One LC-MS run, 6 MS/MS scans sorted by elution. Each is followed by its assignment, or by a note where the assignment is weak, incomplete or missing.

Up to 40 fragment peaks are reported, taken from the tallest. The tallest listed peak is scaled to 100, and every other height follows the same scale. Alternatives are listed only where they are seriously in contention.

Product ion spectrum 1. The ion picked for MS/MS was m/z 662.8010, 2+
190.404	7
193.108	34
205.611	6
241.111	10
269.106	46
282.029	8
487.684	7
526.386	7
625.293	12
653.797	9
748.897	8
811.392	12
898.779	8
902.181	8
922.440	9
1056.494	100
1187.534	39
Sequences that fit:
* HMGSTSVSYAER, probability 90%
Modifications: none; Error: -0.2 ppm; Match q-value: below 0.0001; Order not shown by the fragments: G3-T5, S6-V7, S8-R12
Labelled peaks: 625.293 y5, 811.392 y7, 1056.494 y10, 1187.534 y11, 269.106 b2, 241.111 a2, 653.797 precursor-H2O++

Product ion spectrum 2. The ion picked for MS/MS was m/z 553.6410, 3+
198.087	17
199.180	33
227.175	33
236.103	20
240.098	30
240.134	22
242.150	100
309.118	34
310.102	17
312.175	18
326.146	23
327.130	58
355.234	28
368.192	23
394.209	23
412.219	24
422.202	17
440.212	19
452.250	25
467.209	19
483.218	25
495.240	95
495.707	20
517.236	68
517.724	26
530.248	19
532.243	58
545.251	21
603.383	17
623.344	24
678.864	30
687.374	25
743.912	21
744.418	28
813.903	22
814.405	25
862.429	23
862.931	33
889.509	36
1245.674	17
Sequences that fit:
* TAIQNELSQASIQKK, probability 90%
Modifications: none; Error: +0.8 ppm; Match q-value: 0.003; Order not shown by the fragments: T1-A2, N5-L7, S8-A10, S11-K15
Labelled peaks: 603.383 y5, 889.509 y8, 1245.674 y11, 623.344 y11++, 687.374 y12++, 743.912 y13++, 678.864 y12-NH3++, 744.418 y13++ M+1

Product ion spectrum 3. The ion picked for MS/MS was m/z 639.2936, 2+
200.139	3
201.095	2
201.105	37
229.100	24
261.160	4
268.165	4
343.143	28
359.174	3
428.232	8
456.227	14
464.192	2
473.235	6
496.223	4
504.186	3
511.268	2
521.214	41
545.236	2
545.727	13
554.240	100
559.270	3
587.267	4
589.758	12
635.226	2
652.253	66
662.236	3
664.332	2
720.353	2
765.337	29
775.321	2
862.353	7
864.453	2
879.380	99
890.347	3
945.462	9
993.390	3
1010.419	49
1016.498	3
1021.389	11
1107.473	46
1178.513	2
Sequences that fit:
* VAPMNLMGC[Carbamidomethyl]ER, probability 99%
Modifications: carbamidomethylation on C9; Error: +0.0 ppm; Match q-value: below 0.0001; Order not shown by the fragments: C9-R11
Labelled peaks: 464.192 y3, 521.214 y4, 652.253 y5, 765.337 y6, 879.380 y7, 1010.419 y8, 1107.473 y9, 554.240 y9++, 1178.513 y10, 589.758 y10++, 268.165 b3, 504.186 y4-NH3, 635.226 y5-NH3, 862.353 y7-NH3, 993.390 y8-NH3, 545.236 y9-H2O++, 545.727 y9-NH3++, 496.223 b5-NH3, 201.105 internal-PM-CO, 229.100 internal-PM, 343.143 internal-PMN, 359.174 internal-MNL, 456.227 internal-PMNL, 587.267 internal-PMNLM

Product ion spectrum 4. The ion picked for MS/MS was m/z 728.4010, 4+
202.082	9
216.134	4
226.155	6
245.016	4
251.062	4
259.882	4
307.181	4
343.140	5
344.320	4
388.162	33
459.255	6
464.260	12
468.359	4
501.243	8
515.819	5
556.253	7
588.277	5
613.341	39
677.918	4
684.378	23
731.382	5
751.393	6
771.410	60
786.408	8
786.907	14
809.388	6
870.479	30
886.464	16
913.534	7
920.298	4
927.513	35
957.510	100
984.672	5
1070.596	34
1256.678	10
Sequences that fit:
* TVPKPEPPKSEPSSPAAAIVPAAALVEEK, probability 60%
* other, probability 40%
Labelled peaks: 927.513 y9, 464.260 y9++, 731.382 b14++, 886.464 b18++, 771.410 b15-NH3++
Further peaks fit a co-eluting peptide: SNWLSVSAPNGGIR (2+, m/z 729.38): 202.082 b2, 388.162 b3, 501.243 b4, 588.277 b5, 613.341 y6, 684.378 y7, 870.479 y9, 957.510 y10, 1070.596 y11, 1256.678 y12

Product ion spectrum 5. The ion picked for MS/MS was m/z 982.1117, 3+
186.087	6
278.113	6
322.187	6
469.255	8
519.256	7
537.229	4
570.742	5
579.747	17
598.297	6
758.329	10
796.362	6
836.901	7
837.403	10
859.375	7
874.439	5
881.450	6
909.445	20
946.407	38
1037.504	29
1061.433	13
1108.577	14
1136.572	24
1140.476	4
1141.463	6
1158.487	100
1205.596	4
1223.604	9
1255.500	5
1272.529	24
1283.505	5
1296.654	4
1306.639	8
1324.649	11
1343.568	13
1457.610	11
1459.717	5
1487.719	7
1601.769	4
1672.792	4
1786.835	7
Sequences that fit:
* YDVDRFIQVSTYNANPDSTC[Carbamidomethyl]EFFR, probability 99%
Modifications: carbamidomethylation on C20; Error: -0.0 ppm; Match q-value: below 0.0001; Order not shown by the fragments: Y1-F6, F23-R24
Labelled peaks: 322.187 y2, 469.255 y3, 598.297 y4, 758.329 y5, 859.375 y6, 946.407 y7, 1061.433 y8, 1158.487 y9, 579.747 y9++, 1272.529 y10, 1343.568 y11, 1457.610 y12, 796.362 b6, 909.445 b7, 1037.504 b8, 519.256 b8++, 1136.572 b9, 1223.604 b10, 1324.649 b11, 1487.719 b12, 1601.769 b13, 1672.792 b14, 836.901 b14++, 1786.835 b15, 1140.476 y9-H2O, 1141.463 y9-NH3, 570.742 y9-H2O++, 1255.500 y10-NH3, 1205.596 b10-H2O, 1306.639 b11-H2O, 881.450 a7, 1108.577 a9, 1296.654 a11, 1459.717 a12, 186.087 internal-NA, 278.113 internal-YN, 837.403 b14++ M+1

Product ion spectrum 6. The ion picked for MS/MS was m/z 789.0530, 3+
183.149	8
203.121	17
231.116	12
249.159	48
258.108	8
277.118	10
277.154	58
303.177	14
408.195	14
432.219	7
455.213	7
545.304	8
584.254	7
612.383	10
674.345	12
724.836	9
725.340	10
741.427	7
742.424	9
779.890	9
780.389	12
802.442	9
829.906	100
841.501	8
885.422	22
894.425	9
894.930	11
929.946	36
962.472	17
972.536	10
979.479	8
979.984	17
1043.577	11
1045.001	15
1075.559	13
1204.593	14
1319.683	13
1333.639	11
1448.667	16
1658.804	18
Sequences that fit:
* LYMVAEPLDEELC[Carbamidomethyl]KEIEAGR, probability 99%
Modifications: carbamidomethylation on C13; Error: +1.3 ppm; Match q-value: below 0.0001; Order not shown by the fragments: L1-Y2, P7-L8, A18-R20
Labelled peaks: 303.177 y3, 432.219 y4, 545.304 y5, 674.345 y6, 802.442 y7, 962.472 y8, 1075.559 y9, 1204.593 y10, 1333.639 y11, 1448.667 y12, 724.836 y12++, 1658.804 y14, 829.906 y14++, 894.425 y15++, 929.946 y16++, 979.479 y17++, 1045.001 y18++, 277.154 b2, 408.195 b3, 885.422 y15-H2O++, 249.159 a2, 203.121 internal-MV-CO, 231.116 internal-MV, 258.108 internal-EAG, 455.213 internal-EPLD, 584.254 internal-PLDEE, 725.340 y12++ M+1, 894.930 y15++ M+1, 979.984 y17++ M+1

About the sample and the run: The sample was prepared from Thermochaetoides thermophila. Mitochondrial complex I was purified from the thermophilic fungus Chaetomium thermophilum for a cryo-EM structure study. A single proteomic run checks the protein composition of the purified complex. Experimental condition: material: purified mitochondrial complex I. Proteins were cut into peptides with trypsin. The mass spectrometer used was Orbitrap Fusion Lumos, with HCD as the fragmentation method.